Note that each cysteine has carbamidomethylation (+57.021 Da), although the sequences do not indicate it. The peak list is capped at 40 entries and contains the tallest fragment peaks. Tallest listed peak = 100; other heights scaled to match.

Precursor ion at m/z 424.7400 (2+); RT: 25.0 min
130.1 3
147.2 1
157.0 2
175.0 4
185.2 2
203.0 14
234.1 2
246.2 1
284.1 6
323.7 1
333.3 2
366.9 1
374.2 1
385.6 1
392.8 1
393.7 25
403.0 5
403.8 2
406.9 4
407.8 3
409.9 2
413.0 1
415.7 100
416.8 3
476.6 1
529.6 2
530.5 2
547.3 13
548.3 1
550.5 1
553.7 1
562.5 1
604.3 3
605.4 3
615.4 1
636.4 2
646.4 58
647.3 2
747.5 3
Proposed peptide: TTVDVVSK
Match confidence: 99%
Modifications: none
Elemental formula: C36H65N9O14
Calculated mass: 847.4651 Da
Precursor mass error: +0.4 ppm
Intensity explained: 74%
Source protein: Inosose isomerase (iolI, P42419)
Protein positions: 267-274
Taxon: Bacillus subtilis
Observed mass: 847.465 Da
Stretches of unproven order: D4-V6, S7-K8
Fragment assignments: y1-NH3+ 130.1; a2+ 175.0; b2-H2O+ 185.2; b2+ 203.0; y2+ 234.1; b3-H2O+ 284.1; prec-H2O++ 415.7; y5+ 547.3; y5+ 13C 548.3; y6+ 646.4; y6+ 13C 647.3; y7+ 747.5

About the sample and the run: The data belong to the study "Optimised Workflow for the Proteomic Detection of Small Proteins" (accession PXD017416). The material is from Bacillus subtilis subsp. subtilis str. 168. Sample details: strain: 168 trp+; material: cells; extract: Lys-C digest; method: LTQ Orbitrap Elite, CID. Fragmentation technique: CID. Fragment masses are of low resolution, good to about 0.5 m/z.